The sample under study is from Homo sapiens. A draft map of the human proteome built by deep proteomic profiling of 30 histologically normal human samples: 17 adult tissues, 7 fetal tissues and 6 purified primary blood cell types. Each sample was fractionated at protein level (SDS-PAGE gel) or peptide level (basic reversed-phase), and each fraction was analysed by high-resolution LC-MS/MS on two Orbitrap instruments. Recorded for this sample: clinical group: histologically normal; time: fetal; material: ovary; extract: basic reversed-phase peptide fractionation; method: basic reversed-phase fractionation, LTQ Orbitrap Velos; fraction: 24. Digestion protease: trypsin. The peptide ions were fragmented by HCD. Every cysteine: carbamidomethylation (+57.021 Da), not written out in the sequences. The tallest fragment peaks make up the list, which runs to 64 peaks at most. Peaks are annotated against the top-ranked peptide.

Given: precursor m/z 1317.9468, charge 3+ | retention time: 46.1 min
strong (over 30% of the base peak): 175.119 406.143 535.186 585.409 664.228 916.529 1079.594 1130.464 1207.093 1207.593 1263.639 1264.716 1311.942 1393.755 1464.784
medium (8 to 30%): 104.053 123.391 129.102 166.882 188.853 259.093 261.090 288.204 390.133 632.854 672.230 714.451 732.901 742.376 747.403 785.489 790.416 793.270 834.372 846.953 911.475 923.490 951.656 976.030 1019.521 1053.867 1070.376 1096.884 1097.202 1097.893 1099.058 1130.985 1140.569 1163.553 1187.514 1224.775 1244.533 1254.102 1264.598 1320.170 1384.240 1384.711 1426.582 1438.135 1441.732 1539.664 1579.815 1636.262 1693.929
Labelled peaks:
175.12: y1
288.20: y2
585.41: y5
714.45: y6
785.49: y7
916.53: y8
1079.59: y9
1264.72: y11
632.85: y11(2+)
1393.76: y12
1464.78: y13
732.90: y13(2+)
1579.82: y14
790.42: y14(2+)
846.95: y15(2+)
911.48: y16(2+)
1099.06: y19(2+)
1207.09: y21(2+)
1263.64: y22(2+)
1320.17: y23(2+)
1441.73: y25(2+)
406.14: b3
535.19: b4
664.23: b5
793.27: b6
1070.38: b8
1426.58: b11
1539.66: b12
1130.46: b18(2+)
1244.53: b20(2+)
1311.94: prec-H2O(3+)
259.09: internal-EE
261.09: internal-ME
390.13: internal-MEE
104.05: imm M
1207.59: y21(2+) M+1
Top hit: (pyro)-QYMEEENYDKIISECSKEIDAEGKYMAEALLLR
Reliability: 99%
Modified residues: cyclisation to pyroglutamate on the N-terminus; Monoisotopic mass: 3950.8264 Da; Share of listed intensity explained: 78%; Bond coverage: 22 of 32; Protein's organism: Homo sapiens; Precursor neutral mass: 3950.819 Da; Residues whose order the peaks leave open: Q1-M3, N7-Y8, D9-K10, S13-E14, C15-K17, G23-K24, A29-L31